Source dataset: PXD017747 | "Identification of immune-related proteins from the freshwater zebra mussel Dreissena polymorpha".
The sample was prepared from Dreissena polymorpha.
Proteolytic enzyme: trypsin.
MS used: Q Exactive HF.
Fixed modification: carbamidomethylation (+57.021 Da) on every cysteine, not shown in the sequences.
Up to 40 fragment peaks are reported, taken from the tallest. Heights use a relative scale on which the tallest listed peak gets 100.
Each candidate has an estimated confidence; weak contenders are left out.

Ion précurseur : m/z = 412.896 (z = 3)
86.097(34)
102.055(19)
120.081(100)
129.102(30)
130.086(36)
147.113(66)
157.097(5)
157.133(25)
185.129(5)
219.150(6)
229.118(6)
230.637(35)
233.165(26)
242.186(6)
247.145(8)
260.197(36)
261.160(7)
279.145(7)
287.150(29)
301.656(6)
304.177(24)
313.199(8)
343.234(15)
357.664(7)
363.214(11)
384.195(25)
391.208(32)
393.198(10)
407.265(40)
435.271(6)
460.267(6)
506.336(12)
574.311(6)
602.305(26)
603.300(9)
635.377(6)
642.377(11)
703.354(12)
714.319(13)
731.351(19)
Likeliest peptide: FRSPNEVFLK
Est. probability: 0.99
Other contenders: none in contention
Share of listed intensity explained: 79%
Backbone bonds with an ion: 7 of 9
Protein: Uncharacterized protein (DPMN_108715, A0A9D4K9F4)
Protein positions: 504-513
Taxon: Dreissena polymorpha
Measured neutral mass: 1235.666 Da
Order not shown by the fragments: F1-R2, P4-N5
Interpreted peaks:
| m/z | ion |
|---|---|
| 120.081 | F immonium |
| 147.113 | y1 |
| 407.265 | y3 |
| 130.086 | y1-NH3 |
| 260.197 | y2 |
| 86.097 | L/I immonium |
| 391.208 | b3 |
| 129.102 | y1-H2O |
| 287.150 | b2-NH3 |
| 233.165 | int(FL-CO) |
| 602.305 | b5 |
| 304.177 | b2 |
| 102.055 | E immonium |
| 731.351 | b6 |
| 714.319 | b6-NH3 |
| 506.336 | y4 |
| 703.354 | a6 |
| 363.214 | a3 |
| 247.145 | int(VF) |
| 261.160 | int(FL) |
| 357.664 | b6-NH3 2+ |
| 301.656 | b5 2+ |
| 635.377 | y5 |
| 219.150 | int(VF-CO) |
| 242.186 | y2-H2O |
| 229.118 | int(EV) |
| 574.311 | a5 |